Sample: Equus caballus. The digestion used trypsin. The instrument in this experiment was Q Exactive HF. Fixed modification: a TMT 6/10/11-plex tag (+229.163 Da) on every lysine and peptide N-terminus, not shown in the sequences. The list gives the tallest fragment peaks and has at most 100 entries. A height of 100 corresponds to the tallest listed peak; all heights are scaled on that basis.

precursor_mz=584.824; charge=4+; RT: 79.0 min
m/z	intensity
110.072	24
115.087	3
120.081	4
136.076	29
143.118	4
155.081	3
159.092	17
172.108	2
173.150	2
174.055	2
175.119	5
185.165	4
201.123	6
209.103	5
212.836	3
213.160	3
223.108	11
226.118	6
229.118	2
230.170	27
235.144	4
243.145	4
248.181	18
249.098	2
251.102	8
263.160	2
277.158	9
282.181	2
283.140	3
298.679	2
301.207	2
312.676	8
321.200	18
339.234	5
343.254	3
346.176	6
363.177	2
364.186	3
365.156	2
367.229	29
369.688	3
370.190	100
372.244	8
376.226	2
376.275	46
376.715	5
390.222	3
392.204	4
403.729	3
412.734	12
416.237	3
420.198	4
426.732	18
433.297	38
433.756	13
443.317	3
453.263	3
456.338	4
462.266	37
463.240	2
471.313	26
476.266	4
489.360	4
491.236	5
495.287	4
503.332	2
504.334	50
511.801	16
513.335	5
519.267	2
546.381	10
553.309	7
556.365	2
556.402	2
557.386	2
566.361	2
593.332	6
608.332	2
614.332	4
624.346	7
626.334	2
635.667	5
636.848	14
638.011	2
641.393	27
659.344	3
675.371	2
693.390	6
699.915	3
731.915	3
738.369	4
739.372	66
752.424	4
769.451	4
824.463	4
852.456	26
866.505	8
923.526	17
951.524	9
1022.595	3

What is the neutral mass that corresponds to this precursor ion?
2335.267 Da, i.e. (m/z − 1.00728) × 4.

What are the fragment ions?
[(376.275, "y1+ +K"), (433.297, "y2+ +G"), (504.334, "y3+ +A"), (641.393, "y4+ +H"), (321.200, "y4++"), (769.451, "y5+ +Q"), (866.505, "y6+ +P"), (433.756, "y6++"), (923.526, "y7+ +G"), (462.266, "y7++"), (1022.595, "y8+ +V"), (511.801, "y8++"), (593.332, "y9++ +Y"), (636.848, "y10++ +S"), (693.390, "y11++ +L"), (367.229, "b1+ +H"), (553.309, "b2+ +W"), (277.158, "b2++"), (624.346, "b3+ +A"), (312.676, "b3++"), (739.372, "b4+ +D"), (370.190, "b4++"), (852.456, "b5+ +L"), (426.732, "b5++"), (951.524, "b6+ +V"), (476.266, "b6++"), (752.424, "y5-NH3+"), (376.715, "y5-NH3++"), (339.234, "a1+"), (824.463, "a5+"), (155.081, "internal-GP"), (185.165, "internal-LV-CO"), (201.123, "internal-LS"), (209.103, "internal-HA"), (213.160, "internal-LV"), (223.108, "internal-SY-CO"), (226.118, "internal-PQ"), (229.118, "internal-DL"), (251.102, "internal-SY"), (283.140, "internal-GPQ"), (346.176, "internal-LSY-H2O"), (363.177, "internal-PQH"), (364.186, "internal-LSY"), (420.198, "internal-GPQH"), (491.236, "internal-PQHAG"), (110.072, "immonium H"), (136.076, "immonium Y"), (159.092, "immonium W"), (230.170, "tag ion")]

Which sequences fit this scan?
HWADLVLSYVGPQHAGK
How sure: 99%